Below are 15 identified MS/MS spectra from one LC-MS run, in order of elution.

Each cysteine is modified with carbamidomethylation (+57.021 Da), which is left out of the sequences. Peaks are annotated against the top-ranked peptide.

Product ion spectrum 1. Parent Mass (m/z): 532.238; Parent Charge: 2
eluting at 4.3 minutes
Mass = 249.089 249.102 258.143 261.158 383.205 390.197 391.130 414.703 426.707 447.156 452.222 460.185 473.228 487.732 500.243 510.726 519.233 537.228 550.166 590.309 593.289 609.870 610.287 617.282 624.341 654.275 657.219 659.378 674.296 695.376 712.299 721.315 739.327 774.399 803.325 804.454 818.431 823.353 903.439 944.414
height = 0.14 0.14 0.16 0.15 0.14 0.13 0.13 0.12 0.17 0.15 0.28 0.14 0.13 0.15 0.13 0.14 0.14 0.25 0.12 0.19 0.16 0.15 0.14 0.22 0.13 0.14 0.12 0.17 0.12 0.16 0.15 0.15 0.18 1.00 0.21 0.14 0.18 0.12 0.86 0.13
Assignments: 537.228 is y4, 803.325 is y6 +EH, 261.158 is b2 +FL, 390.197 is b3 +E, 674.296 is b5 +HM[+15.9949], 473.228 is y4-CH4SO, 610.287 is y5-CH4SO, 739.327 is y6-CH4SO, 500.243 is precursor-CH4SO 2+
Shortlist:
1) FLEHM[+15.9949]QDK (prob. 90%)
PTMs: oxidation on M5 | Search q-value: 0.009 | Observed mass: 1062.461 Da | Residues the ladder does not order: F1-L2, Q6-K8

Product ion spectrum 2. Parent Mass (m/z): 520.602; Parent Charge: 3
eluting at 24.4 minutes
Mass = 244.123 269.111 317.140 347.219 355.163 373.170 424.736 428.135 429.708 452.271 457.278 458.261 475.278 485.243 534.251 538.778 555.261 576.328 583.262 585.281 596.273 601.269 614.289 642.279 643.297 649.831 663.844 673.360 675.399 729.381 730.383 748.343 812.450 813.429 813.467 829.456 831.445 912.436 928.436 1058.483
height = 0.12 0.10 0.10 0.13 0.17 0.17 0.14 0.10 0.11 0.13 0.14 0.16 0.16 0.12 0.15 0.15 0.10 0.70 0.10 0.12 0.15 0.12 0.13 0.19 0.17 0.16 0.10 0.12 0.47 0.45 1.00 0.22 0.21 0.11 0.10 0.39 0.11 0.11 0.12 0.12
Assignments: 347.219 is y3 +SLK, 475.278 is y4 +Q, 576.328 is y5 +T, 675.399 is y6 +V, 812.450 is y7 +H, 244.123 is b2 +DK, 373.170 is b3 +E, 601.269 is b5 +ID, 748.343 is b6 +F, 457.278 is y4-H2O, 458.261 is y4-NH3, 649.831 is y11-H2O 2+, 355.163 is b3-H2O, 583.262 is b5-H2O, 534.251 is b9-H2O 2+, 642.279 is b11-NH3 2+, 317.140 is TQS internal, 485.243 is FHVT internal
Shortlist:
1) DKEIDFHVTQSLK (prob. 90%)
PTMs: none | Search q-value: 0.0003 | Observed mass: 1558.784 Da | Residues the ladder does not order: D1-K2, I4-D5, S11-K13

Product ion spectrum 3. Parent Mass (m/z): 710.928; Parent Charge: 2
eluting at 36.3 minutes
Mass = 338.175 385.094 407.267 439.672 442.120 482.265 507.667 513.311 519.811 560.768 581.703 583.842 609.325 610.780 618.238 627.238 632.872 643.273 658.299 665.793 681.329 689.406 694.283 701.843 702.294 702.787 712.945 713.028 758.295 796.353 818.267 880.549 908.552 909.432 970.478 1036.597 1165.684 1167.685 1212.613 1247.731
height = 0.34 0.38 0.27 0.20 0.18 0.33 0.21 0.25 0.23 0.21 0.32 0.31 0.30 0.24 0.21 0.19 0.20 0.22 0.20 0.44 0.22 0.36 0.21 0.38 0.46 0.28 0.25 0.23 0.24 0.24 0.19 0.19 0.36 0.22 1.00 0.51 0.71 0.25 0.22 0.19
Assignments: 513.311 is y4, 1165.684 is y10, 482.265 is b4, 908.552 is b8, 1036.597 is b9 +Q, 880.549 is a8
Shortlist:
1) VRPELTLVQPLR (prob. 90%)
PTMs: none | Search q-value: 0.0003 | Observed mass: 1419.841 Da | Residues the ladder does not order: V1-R2, P3-E4, L5-V8, P10-R12

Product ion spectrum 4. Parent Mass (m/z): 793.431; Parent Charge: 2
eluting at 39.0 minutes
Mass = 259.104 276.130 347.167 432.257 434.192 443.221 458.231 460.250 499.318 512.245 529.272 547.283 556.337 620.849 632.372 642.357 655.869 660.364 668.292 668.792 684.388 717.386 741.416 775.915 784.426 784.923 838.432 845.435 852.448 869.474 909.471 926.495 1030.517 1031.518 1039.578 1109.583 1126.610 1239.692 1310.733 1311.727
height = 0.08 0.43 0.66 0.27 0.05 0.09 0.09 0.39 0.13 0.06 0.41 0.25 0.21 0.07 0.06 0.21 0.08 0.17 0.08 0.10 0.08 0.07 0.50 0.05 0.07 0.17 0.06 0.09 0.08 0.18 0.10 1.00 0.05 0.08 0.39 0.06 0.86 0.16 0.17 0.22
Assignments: 499.318 is y5, 556.337 is y6 +G, 684.388 is y7 +Q, 741.416 is y8 +G, 869.474 is y9 +Q, 926.495 is y10 +G, 1039.578 is y11 +L, 1126.610 is y12 +S, 1239.692 is y13 +I, 1310.733 is y14 +A, 655.869 is y14 2+, 276.130 is b2 +FQ, 347.167 is b3 +A, 460.250 is b4 +I, 547.283 is b5 +S, 660.364 is b6 +L, 717.386 is b7 +G, 845.435 is b8 +Q, 1030.517 is b10 +GQ, 852.448 is y9-NH3, 909.471 is y10-NH3, 1109.583 is y12-NH3, 259.104 is b2-NH3, 443.221 is b4-NH3, 529.272 is b5-H2O, 642.357 is b6-H2O, 432.257 is a4, 632.372 is a6, 784.426 is precursor-H2O 2+, 784.923 is precursor-NH3 2+, 1311.727 is y14 isotope
Shortlist:
1) FQAISLGQGQGPIAAK (prob. 99%)
PTMs: none | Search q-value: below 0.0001 | Observed mass: 1584.847 Da | Residues the ladder does not order: F1-Q2, P12-K16

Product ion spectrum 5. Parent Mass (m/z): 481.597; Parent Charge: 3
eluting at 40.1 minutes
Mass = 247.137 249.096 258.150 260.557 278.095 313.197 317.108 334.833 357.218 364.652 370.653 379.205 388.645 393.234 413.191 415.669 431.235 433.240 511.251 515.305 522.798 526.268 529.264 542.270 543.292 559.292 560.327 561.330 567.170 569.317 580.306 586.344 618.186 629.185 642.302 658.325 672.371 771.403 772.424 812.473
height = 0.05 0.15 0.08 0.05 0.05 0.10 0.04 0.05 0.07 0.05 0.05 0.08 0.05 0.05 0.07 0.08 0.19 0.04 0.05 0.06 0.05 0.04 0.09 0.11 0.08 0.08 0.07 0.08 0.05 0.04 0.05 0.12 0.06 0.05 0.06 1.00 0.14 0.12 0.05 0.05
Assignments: 431.235 is y3 +HFK, 559.292 is y4 +Q, 672.371 is y5 +L, 393.234 is y6 2+ +L, 357.218 is b3 +RVT, 543.292 is b4 +W, 658.325 is b5 +D, 771.403 is b6 +L, 542.270 is y4-NH3, 526.268 is b4-NH3, 515.305 is a4, 379.205 is LQH internal, 413.191 is QHF internal
Shortlist:
1) RVTWDLLQHFK (prob. 99%)
PTMs: none | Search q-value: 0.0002 | Observed mass: 1441.769 Da | Residues the ladder does not order: R1-T3, H9-K11

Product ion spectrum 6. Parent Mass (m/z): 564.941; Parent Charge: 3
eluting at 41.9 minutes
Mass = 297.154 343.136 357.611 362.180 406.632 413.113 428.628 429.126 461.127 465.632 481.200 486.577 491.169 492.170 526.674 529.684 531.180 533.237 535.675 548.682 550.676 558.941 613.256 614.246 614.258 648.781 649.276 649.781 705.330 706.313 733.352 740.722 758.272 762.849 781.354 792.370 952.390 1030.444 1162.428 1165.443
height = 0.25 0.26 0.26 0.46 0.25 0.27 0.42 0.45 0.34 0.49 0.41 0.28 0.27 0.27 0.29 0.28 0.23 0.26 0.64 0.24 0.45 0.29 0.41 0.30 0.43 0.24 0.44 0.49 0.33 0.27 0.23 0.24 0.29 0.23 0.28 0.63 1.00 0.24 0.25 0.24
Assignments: 792.370 is y6, 952.390 is y7 +C, 533.237 is y8 2+ +L, 613.256 is y9 2+ +C, 648.781 is y10 2+ +A, 705.330 is y11 2+ +I, 558.941 is precursor-H2O 3+, 481.200 is HDLD internal
Shortlist:
1) GLLIACLCHDLDHR (prob. 90%)
PTMs: only the fixed ones | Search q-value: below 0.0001 | Observed mass: 1691.801 Da | Residues the ladder does not order: G1-L3, H9-R14

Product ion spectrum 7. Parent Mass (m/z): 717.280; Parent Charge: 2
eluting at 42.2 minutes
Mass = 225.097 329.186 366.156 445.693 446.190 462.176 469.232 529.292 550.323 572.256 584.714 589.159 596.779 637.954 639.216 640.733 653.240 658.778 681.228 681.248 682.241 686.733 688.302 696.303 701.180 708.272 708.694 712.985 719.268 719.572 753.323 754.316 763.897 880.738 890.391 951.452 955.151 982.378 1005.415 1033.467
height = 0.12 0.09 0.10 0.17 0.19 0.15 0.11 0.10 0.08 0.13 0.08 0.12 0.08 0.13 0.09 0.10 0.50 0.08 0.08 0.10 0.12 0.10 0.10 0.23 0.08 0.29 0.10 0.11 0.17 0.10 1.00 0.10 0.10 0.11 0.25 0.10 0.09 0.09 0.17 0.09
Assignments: 696.303 is y5, 753.323 is y6 +G, 890.391 is y7 +H, 445.693 is y7 2+, 1005.415 is y8 +D, 681.248 is b5, 708.272 is precursor-H2O 2+
Shortlist:
1) [-17.0265]-QWMDHGGWYDR (prob. 90%)
PTMs: cyclisation to pyroglutamate on the N-terminus | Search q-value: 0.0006 | Observed mass: 1432.545 Da | Residues the ladder does not order: Q1-M3, G7-R11

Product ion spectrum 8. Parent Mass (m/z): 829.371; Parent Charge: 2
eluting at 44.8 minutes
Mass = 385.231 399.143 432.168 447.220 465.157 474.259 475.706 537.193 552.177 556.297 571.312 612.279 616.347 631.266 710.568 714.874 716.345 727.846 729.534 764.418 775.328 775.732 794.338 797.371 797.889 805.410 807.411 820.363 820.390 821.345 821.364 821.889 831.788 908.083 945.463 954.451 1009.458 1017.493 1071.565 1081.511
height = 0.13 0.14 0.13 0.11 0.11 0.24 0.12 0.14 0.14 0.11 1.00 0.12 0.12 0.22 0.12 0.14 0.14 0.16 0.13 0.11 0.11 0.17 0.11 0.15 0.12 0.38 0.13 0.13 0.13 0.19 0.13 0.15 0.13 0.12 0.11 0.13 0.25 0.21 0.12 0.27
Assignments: 474.259 is y4, 571.312 is y5 +P, 805.410 is y7 +SF, 1009.458 is y9 +GM[+15.9949], 631.266 is b6-H2O, 820.363 is precursor-H2O 2+
Shortlist:
1) LSDDFAGM[+15.9949]SFPEVAR (prob. 90%)
PTMs: oxidation on M8 | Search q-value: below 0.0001 | Observed mass: 1656.727 Da | Residues the ladder does not order: L1-A6, G7-M8, S9-F10, E12-R15

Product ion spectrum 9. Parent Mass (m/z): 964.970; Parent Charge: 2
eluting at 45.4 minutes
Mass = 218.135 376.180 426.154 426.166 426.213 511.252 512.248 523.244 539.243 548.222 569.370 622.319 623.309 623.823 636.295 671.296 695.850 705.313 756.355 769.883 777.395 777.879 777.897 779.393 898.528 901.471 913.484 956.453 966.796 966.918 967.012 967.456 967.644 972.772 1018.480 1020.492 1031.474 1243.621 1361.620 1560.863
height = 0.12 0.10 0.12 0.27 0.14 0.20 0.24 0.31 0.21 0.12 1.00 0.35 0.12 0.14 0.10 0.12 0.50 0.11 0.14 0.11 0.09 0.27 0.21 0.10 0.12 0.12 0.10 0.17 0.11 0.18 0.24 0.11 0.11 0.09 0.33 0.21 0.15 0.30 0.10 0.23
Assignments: 1018.480 is y9, 1243.621 is y11 +PK, 622.319 is y11 2+, 695.850 is y12 2+ +F, 777.395 is y13 2+ +Y, 376.180 is b3 +LFD, 539.243 is b4 +Y, 511.252 is a4, 956.453 is precursor-NH3 2+
Shortlist:
1) LFDYFPKPYPNTEAAR (prob. 90%)
PTMs: none | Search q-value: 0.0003 | Observed mass: 1927.925 Da | Residues the ladder does not order: L1-D3, P6-K7, P8-R16

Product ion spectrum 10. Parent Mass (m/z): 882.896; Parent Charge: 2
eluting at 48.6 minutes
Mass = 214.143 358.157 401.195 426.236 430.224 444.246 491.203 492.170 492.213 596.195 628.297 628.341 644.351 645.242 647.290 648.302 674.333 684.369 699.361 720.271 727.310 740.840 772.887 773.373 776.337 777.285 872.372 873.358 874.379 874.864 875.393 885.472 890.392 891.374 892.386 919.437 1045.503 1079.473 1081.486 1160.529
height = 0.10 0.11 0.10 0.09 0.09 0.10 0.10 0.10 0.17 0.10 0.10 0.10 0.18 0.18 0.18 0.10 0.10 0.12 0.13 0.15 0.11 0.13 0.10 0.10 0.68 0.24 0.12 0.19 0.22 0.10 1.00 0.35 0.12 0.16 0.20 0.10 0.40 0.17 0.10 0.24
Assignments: 647.290 is y5, 776.337 is y6 +E, 875.393 is y7 +V, 1045.503 is y9 +GI, 1160.529 is y10 +D, 491.203 is b4, 720.271 is b6 +ND, 777.285 is b7 +G, 890.392 is b8 +I, 872.372 is b8-H2O, 873.358 is b8-NH3, 874.379 is precursor-NH3 2+, 358.157 is VEE internal, 492.170 is DFDN internal
Shortlist:
1) LDFDNDGIVEEDDLR (prob. 90%)
PTMs: none | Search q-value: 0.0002 | Observed mass: 1763.777 Da | Residues the ladder does not order: L1-D4, E11-R15

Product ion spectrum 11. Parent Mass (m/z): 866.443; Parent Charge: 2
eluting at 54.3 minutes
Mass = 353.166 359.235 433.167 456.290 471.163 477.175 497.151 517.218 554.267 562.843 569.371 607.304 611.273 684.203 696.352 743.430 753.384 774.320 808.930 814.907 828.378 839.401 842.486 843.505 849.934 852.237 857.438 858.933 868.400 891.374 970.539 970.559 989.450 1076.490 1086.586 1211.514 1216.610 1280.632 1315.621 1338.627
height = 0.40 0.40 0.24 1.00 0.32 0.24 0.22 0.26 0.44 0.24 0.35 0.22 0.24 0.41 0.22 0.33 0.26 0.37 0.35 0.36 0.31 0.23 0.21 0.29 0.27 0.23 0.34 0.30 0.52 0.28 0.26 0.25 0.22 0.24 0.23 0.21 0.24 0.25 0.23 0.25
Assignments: 359.235 is y3 +ALR, 456.290 is y4 +P, 569.371 is y5 +L, 743.430 is y7 +SS, 970.559 is y9 +QV, 1216.610 is y11 +MD, 989.450 is b9, 1076.490 is b10 +S, 857.438 is precursor-H2O 2+
Shortlist:
1) EATLTMDQVSSLPALR (prob. 90%)
PTMs: none | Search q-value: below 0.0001 | Observed mass: 1730.871 Da | Residues the ladder does not order: E1-T5, M6-D7, Q8-V9, A14-R16

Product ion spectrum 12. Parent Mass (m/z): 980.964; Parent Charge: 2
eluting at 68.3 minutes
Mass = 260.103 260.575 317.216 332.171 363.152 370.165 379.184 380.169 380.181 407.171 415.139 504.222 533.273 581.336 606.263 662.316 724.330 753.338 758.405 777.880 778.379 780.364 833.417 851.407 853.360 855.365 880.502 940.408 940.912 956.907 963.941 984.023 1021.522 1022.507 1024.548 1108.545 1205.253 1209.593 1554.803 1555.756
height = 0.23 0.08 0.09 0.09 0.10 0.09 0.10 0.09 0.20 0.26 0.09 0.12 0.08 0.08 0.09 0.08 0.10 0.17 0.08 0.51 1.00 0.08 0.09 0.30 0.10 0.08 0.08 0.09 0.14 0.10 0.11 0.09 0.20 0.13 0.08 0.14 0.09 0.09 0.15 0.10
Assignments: 317.216 is y3 +GIK, 581.336 is y5 +YT, 1021.522 is y9, 1108.545 is y10 +S, 1209.593 is y11 +T, 777.880 is y14 2+ +PTF, 851.407 is y15 2+ +F, 260.103 is b3 +GAM, 407.171 is b4 +F, 504.222 is b5 +P, 940.408 is b9, 415.139 is SPDD internal
Shortlist:
1) GAMFPTFTSPDDLYTGIK (prob. 90%)
PTMs: none | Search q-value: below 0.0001 | Observed mass: 1959.913 Da | Residues the ladder does not order: G1-M3, T6-F7, P10-L13, Y14-T15, G16-K18

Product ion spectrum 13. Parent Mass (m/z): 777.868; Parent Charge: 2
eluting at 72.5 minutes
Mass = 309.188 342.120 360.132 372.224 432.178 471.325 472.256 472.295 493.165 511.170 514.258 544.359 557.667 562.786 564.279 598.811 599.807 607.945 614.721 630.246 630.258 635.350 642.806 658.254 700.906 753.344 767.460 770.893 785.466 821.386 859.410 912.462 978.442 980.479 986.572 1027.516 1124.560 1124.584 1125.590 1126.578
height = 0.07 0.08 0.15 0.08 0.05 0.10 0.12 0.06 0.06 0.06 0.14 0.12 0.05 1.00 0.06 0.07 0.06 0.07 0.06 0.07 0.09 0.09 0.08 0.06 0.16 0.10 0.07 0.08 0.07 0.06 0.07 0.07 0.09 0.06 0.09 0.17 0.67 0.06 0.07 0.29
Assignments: 372.224 is y4, 859.410 is y9, 1027.516 is y11 +PA, 514.258 is y11 2+, 1124.584 is y12 +P, 562.786 is y12 2+, 360.132 is b2 +[+42.0106]-MW, 912.462 is y10-H2O, 342.120 is b2-H2O, 1125.590 is y12 isotope
Shortlist:
1) [+42.0106]-MWAPPAAIMGDGPAK (prob. 90%)
PTMs: acetylation on the N-terminus | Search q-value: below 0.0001 | Observed mass: 1553.721 Da | Residues the ladder does not order: M1-W2, P5-A6, A7-D11, G12-K15

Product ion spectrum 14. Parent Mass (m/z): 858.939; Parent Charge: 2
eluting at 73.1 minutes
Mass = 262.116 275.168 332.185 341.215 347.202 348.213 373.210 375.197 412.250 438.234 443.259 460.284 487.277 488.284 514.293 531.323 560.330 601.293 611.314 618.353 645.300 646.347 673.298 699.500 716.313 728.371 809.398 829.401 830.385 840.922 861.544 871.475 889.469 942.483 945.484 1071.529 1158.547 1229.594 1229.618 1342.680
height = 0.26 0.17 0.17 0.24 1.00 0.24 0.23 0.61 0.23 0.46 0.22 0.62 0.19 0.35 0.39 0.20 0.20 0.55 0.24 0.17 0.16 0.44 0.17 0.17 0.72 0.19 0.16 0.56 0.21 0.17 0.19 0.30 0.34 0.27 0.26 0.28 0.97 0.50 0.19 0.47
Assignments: 275.168 is y2 +QK, 438.234 is y3 +Y, 601.293 is y4 +Y, 716.313 is y5 +D, 829.401 is y6 +L, 942.483 is y7 +I, 1071.529 is y8 +E, 1158.547 is y9 +S, 1229.594 is y10 +A, 1342.680 is y11 +L, 728.371 is y12 2+ +L, 262.116 is b3 +FGG, 375.197 is b4 +L, 488.284 is b5 +L, 646.347 is b7 +AS, 347.202 is a4, 460.284 is a5, 618.353 is a7, 341.215 is GGLL internal
Shortlist:
1) FGGLLASEILDYYQK (prob. 99%)
PTMs: none | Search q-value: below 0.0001 | Observed mass: 1715.863 Da | Residues the ladder does not order: F1-G3, Q14-K15

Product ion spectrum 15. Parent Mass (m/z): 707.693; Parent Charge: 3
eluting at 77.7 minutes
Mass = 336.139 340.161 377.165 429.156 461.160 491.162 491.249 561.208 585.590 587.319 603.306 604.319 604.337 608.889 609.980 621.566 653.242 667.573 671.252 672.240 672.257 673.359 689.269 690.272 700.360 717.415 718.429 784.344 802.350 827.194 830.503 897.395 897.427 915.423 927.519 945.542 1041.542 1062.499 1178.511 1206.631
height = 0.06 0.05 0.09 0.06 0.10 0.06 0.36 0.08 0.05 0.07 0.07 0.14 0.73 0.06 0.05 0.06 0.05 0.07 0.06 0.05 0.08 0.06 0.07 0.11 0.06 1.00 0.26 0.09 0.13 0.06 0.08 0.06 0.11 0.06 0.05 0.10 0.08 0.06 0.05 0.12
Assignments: 491.249 is y4, 604.337 is y5 +L, 717.415 is y6 +L, 830.503 is y7 +I, 1206.631 is y10 +FDN, 561.208 is b5, 689.269 is b6 +Q, 802.350 is b7 +L, 915.423 is b8 +L, 1062.499 is b9 +F, 587.319 is y5-NH3, 927.519 is y8-NH3, 1041.542 is y9-H2O, 671.252 is b6-H2O, 672.240 is b6-NH3, 784.344 is b7-H2O, 897.427 is b8-H2O
Shortlist:
1) DQSETQLLFDNILLTQSR (prob. 99%)
PTMs: none | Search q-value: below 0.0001 | Observed mass: 2120.057 Da | Residues the ladder does not order: D1-T5, D10-N11, T15-R18

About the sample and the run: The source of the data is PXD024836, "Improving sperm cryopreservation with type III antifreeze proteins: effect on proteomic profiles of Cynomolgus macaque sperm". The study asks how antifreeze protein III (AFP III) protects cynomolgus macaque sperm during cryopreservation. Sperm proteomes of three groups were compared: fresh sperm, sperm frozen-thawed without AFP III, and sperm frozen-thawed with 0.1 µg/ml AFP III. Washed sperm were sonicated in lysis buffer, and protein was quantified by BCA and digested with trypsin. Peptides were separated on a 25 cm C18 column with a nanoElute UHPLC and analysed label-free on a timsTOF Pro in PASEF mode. The sample was digested using trypsin. Acquired on timsTOF Pro.